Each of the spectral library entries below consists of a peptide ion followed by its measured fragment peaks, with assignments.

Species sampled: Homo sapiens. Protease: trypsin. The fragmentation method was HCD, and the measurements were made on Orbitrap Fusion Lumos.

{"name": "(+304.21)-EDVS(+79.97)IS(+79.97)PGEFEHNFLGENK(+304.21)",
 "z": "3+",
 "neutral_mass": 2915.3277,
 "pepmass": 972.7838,
 "peak_mz": [110.071,120.081,178.397,230.170,305.214,388.287,434.257,451.319,549.283,550.816,565.362,631.843,648.351,694.404,717.372,751.426,798.386,830.456,855.407,864.509,899.477,901.461,901.792,904.395,907.464,911.456,913.800,915.442,917.489,928.942,940.123,963.932,985.983,997.454,1011.578,1125.620,1182.593,1262.681,1280.129,1458.701],
 "intensity": [22.1,17.0,90.0,22.9,17.2,13.0,22.7,38.6,55.0,12.9,44.4,29.4,27.4,22.5,31.6,100.0,27.3,29.9,27.0,51.4,84.0,13.4,40.5,14.7,86.1,36.9,28.8,17.1,18.6,25.5,21.3,14.8,19.0,14.7,63.2,64.1,18.4,19.9,13.3,21.8],
 "ion": ["H immonium","F immonium","","","tag ion","","b_1","y_1","b_2","","y_2","y_8++","b_3","y_3","b_4-H3PO4","y_4","","b_5-H3PO4","","y_5","","","","b_13-H3PO4++","","y_13++","","","","","p-H3PO4+++","","","b_6-H3PO4","y_6","y_7","","y_8","",""]}
Probability correct: 99%

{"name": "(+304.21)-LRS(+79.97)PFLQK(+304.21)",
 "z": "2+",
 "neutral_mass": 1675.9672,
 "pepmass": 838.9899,
 "peak_mz": [178.395,230.170,305.214,388.288,418.299,451.320,548.373,574.399,579.378,643.421,692.462,776.004,780.991,781.488,790.001,799.006,829.984,830.476,936.582,1146.693,1163.719,1226.660,1349.830,1400.833,1406.851,1417.859,1418.855,1421.868,1423.876,1435.868,1436.866,1439.878,1441.887,1445.857,1446.854,1451.870,1452.873,1515.835,1519.844,1521.851],
 "intensity": [3.4,2.4,3.0,2.0,2.1,5.8,1.7,3.1,2.9,20.1,2.5,7.2,3.5,7.3,100.0,57.2,2.9,2.9,15.1,3.5,3.9,2.7,2.0,2.2,2.0,7.3,9.7,5.9,10.0,3.0,3.7,2.5,3.0,2.2,3.1,2.8,3.5,3.1,2.3,3.4],
 "ion": ["","","tag ion","","b_1","y_1","","b_2","y_2","b_3-H3PO4","y_3","","","","p-H3PO4++","","p-H2O++","p-NH3++","y_5","","","b_7","","","","","","","","","","","","","","","","","",""]}
Probability correct: 99%

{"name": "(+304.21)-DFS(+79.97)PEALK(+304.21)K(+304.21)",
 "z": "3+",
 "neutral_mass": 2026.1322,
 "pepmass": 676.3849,
 "peak_mz": [178.400,230.169,241.081,305.214,388.287,418.298,420.241,451.319,534.374,550.388,564.404,636.331,638.056,643.725,644.059,647.422,649.729,650.063,752.867,755.467,755.968,876.010,879.017,884.520,885.018,887.022,888.025,893.522,894.021,894.460,896.026,896.529,934.006,937.014,1133.702,1138.717,1139.720,1607.890,1609.885,1619.924],
 "intensity": [13.5,12.4,6.7,17.5,7.5,18.2,19.5,65.4,10.0,6.0,7.1,43.4,7.0,49.2,100.0,37.5,27.2,62.4,7.9,8.1,9.4,5.8,6.2,18.0,34.9,24.0,34.2,5.7,9.7,5.7,6.9,9.0,9.8,7.0,7.6,6.4,7.2,6.7,8.2,6.8],
 "ion": ["","","","tag ion","","","b_1","y_1","y_4++","","","b_3-H3PO4","","p-H3PO4+++","p-H3PO4+++ 13C","y_6++","","","","y_8-H3PO4++","y_8-H3PO4++ 13C","","","","","","","","","","","","","","","","","y_8","",""]}
Probability correct: 98%

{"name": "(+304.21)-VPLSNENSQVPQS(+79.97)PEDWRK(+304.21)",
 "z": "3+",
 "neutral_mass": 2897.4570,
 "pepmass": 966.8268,
 "peak_mz": [305.214,376.288,397.253,404.283,451.319,567.814,573.309,602.325,604.268,612.271,614.419,634.372,701.451,714.880,717.351,763.868,793.499,815.493,832.378,870.393,876.403,903.414,928.493,934.166,940.169,944.535,969.461,974.452,1058.578,1103.494,1134.620,1190.597,1199.106,1203.641,1273.665,1322.682,1372.734,1428.752,1446.763,1526.729],
 "intensity": [14.7,25.7,38.9,100.0,8.2,36.2,10.1,10.0,7.4,7.2,16.1,6.8,10.1,53.4,14.1,14.5,27.0,8.8,10.0,7.6,8.1,11.2,11.7,61.5,7.3,11.4,12.8,17.4,7.5,15.7,19.9,12.1,31.7,7.8,18.2,9.9,25.7,69.3,10.6,9.6],
 "ion": ["tag ion","a_1","y_3++","b_1","y_1","y_6++","","y_7-H3PO4++","","","b_3","","b_4","y_9-H3PO4++","","y_9++","y_3","b_5","","","","","","p-H3PO4+++","","b_6","y_13-NH3++","","b_7","","y_6","","y_18-H3PO4++","y_7-H3PO4","b_9","","b_10","y_9-H3PO4","","y_9"]}
Probability correct: 99%